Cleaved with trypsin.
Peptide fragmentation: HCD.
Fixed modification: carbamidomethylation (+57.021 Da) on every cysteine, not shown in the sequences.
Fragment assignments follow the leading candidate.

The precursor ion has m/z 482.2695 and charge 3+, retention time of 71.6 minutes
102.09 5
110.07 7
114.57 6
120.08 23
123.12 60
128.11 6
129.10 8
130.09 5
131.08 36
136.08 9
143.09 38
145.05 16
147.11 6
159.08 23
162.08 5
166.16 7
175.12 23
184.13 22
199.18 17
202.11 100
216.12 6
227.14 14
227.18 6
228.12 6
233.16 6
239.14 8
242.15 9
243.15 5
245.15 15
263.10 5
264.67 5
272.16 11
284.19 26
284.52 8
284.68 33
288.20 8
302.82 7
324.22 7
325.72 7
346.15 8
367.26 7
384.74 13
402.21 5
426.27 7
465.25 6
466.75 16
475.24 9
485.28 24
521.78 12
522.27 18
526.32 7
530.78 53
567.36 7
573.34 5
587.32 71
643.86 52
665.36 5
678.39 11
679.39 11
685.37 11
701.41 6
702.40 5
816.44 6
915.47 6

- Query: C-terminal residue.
  R, that is, arginine.

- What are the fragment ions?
  y1 +R 175.12 | y7²⁺ 466.75 | y8²⁺ +Q 530.78 | y9²⁺ +L 587.32 | y10²⁺ +L 643.86 | y11²⁺ +A 679.39 | b2 +SA 159.08 | b3 +L 272.16 | y7-NH3 915.47 | y8-H2O²⁺ 521.78 | y8-NH3²⁺ 522.27 | a2 131.08 | int. ALLQ 426.27

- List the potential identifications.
  SALLQMVEELRR 0.99

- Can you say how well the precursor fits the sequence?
  Calculation gives m/z 482.2695, hence an error of -0.1 ppm.

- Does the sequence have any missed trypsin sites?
  Cleavage did not occur after R11; the total is 1.